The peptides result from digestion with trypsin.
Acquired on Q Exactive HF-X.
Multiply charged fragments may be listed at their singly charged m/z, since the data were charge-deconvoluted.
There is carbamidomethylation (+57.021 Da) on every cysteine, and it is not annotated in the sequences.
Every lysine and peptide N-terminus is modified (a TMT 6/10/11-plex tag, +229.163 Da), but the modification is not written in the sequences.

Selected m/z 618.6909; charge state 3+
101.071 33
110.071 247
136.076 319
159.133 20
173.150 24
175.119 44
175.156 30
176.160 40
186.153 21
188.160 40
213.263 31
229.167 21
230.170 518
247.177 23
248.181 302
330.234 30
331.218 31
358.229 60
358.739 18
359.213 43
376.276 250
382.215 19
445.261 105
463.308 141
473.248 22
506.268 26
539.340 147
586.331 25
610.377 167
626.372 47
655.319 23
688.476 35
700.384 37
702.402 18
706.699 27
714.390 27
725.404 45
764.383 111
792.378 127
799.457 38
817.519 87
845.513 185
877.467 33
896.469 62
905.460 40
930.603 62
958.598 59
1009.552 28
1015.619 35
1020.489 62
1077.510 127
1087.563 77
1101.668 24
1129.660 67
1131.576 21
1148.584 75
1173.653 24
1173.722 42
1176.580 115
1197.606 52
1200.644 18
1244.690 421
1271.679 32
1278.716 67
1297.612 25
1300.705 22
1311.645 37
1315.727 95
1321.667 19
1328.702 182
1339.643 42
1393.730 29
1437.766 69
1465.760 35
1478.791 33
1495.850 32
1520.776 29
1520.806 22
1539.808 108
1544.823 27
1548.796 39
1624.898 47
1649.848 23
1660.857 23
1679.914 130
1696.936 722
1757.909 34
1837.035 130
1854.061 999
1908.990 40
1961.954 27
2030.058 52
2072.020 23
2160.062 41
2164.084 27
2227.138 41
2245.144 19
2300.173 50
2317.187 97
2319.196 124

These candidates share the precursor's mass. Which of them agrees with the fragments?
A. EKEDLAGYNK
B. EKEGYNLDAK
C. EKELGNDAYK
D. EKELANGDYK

C

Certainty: high
Peak annotations:
| m/z | ion |
|---|---|
| 136.076 | imm(Y) |
| 230.170 | tag ion |
| 331.218 | a1 |
| 358.739 | b2^2 |
| 359.213 | b1 |
| 376.276 | y1 |
| 539.340 | y2 |
| 610.377 | y3 |
| 688.476 | a2 |
| 725.404 | y4 |
| 817.519 | a3 |
| 845.513 | b3 |
| 896.469 | y6 |
| 930.603 | a4 |
| 958.598 | b4 |
| 1009.552 | y7 |
| 1015.619 | b5 |
| 1101.668 | a6 |
| 1129.660 | b6 |
| 1244.690 | b7 |
| 1315.727 | b8 |
| 1478.791 | b9 |
| 1495.850 | y9 |
| 1854.061 | precursor |